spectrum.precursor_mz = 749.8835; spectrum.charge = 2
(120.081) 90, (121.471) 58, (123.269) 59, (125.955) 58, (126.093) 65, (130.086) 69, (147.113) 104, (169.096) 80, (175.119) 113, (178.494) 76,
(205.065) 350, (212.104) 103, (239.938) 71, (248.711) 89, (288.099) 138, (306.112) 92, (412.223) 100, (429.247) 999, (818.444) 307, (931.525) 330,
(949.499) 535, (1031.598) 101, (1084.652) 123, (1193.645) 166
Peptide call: M[Oxidation]GTYVLELFPNAK
Probability: 99%
Other possibilities: nothing close
Chemical formula: C69H107N15O20S; Monoisotopic mass: 1497.7538 Da; Explained intensity: 63%; Bonds covered: 6 of 12; Observed mass: 1497.752 Da; Order taken from the database: M1-G2, Y4-V5, E7-F9, P10-A12
Peak annotations: 120.081 (imm F); 130.086 (y1-17); 147.113 (y1); 205.065 (b2); 212.104 (int(PN)); 288.099 (b3-18); 306.112 (b3); 412.223 (y4-17); 429.247 (y4); 818.444 (y7); 931.525 (y8)

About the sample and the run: Species in the dataset: Spodoptera frugiperda and Trichoplusia ni. Experimental condition: strain: High Five; material: cells; extract: tryptic peptides, high pH reversed-phase prefractionated; method: MaxQuant Andromeda peak list, HCD FTMS. The proteins underwent trypsin digestion. Where isotope peaks gave a fragment's charge, it was converted to its singly charged m/z.